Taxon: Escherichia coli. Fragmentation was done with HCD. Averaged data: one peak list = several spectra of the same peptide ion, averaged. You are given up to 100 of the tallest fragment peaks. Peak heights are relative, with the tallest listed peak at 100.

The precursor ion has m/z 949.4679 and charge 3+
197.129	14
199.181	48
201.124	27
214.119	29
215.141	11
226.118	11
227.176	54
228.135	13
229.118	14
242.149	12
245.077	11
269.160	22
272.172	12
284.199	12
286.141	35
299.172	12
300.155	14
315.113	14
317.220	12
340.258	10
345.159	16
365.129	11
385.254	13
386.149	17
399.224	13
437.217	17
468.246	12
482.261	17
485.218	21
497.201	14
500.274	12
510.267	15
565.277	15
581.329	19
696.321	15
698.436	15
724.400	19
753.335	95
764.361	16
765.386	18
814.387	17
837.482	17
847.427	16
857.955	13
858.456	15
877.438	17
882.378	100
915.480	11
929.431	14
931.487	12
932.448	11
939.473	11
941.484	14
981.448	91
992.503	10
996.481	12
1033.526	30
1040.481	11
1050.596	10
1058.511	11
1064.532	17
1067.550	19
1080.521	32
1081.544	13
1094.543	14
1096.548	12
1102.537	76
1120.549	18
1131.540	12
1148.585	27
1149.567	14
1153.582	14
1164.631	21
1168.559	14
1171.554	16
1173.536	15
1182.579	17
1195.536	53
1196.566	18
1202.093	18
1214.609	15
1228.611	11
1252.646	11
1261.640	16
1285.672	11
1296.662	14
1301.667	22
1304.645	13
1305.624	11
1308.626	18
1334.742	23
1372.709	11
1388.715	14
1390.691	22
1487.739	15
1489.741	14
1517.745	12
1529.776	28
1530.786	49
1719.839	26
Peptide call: GVGMVFQSYALYPHLSVAEN[Deamidated]MSFGLK - highly likely
Modified residues: deamidation on N20
Formula: C131H196N30O37S2
Theoretical neutral mass: 2845.3819 Da
Bond coverage: 12 of 25
Organism: Escherichia coli
Stretches of unproven order: G1-G3, F6-Q7, S8-Y9, P13-H14, L15-S16, V17-M21, S22-F23, G24-K26
Peaks accounted for:
  317.220 y3 +GLK
  1096.548 y10
  1296.662 y12 +LS
  1530.786 y14 +PH
  847.427 y15²⁺ +Y
  939.473 y17²⁺ +AL
  1064.532 y19²⁺ +SY
  1202.093 y21²⁺ +FQ
  214.119 b3 +GVG
  345.159 b4 +M
  1040.481 b10
  1153.582 b11 +L
  1148.585 b21²⁺
  1308.626 y23-NH3²⁺